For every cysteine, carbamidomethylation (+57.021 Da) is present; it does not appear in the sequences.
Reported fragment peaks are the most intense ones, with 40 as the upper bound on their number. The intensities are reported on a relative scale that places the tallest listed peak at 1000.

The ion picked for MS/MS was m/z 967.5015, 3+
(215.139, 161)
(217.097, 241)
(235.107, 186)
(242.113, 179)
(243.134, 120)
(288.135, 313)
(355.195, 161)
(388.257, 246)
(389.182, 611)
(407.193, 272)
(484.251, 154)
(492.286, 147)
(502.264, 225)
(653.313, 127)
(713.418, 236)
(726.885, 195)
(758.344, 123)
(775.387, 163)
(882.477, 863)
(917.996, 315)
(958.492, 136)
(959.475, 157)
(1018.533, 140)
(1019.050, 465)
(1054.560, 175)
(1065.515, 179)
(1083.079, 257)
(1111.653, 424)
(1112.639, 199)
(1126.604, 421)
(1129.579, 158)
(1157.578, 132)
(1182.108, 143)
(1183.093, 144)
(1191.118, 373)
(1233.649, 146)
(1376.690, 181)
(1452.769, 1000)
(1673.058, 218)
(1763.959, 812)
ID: FSATIESGATTAPTLPEDERIPLDQIK
Certainty: 99%
Chemical formula: C127H206N32O45
Precursor error: +0.4 ppm
Bonds covered: 13 of 26
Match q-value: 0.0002
Organism: Drosophila melanogaster
Stretches of unproven order: F1-S2, A3-T4, P13-L15, P16-D18, E19-I21, P22-D24, Q25-K27
Peak annotations:
215.139 internal-TI
217.097 b2-H2O
235.107 b2
243.134 internal-IE
288.135 b3-H2O
388.257 y3
389.182 b4-H2O
407.193 b4
502.264 b5-H2O
653.313 internal-PTLPED
713.418 y6
726.885 y12²⁺
882.477 y15²⁺
917.996 y16²⁺
1019.050 y18²⁺
1054.560 y19²⁺
1083.079 y20²⁺
1111.653 y9
1126.604 y21²⁺
1182.108 y22-H2O²⁺
1191.118 y22²⁺
1452.769 y12
1763.959 y15

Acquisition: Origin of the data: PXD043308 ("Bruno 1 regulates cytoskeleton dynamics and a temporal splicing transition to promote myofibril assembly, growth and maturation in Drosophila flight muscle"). Taxonomy: Drosophila melanogaster. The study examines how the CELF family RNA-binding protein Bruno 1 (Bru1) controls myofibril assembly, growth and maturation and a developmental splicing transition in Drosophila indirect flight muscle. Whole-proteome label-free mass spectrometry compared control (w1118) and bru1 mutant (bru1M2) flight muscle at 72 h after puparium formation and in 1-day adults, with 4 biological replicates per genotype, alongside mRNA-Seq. The sample: material: flight muscle. The sample was digested using trypsin. Peptides were fragmented with HCD and the spectra were recorded on Q Exactive HF.